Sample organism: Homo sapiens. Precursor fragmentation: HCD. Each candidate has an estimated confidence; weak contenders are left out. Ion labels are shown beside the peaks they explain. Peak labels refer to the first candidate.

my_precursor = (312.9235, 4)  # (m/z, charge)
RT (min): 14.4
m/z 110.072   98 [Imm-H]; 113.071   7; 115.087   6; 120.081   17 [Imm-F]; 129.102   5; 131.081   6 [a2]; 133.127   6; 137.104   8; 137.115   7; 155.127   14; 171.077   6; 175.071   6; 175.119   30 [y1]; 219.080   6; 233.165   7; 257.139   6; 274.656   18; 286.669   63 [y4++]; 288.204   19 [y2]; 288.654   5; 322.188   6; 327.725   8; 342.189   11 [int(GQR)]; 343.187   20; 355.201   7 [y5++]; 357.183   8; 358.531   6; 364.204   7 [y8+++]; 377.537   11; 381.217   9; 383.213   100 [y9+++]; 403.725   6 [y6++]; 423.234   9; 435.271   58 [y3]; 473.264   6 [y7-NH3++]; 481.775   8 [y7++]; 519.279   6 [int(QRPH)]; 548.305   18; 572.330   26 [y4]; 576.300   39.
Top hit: TGQRPHHFLR [99%]
Molecular formula: C55H85N21O13 | Calculated monoisotopic mass: 1247.6636 Da | Bonds covered: 9 of 9 | Organism: Homo sapiens | Neutral mass: 1247.665 Da | Residues whose order the peaks leave open: none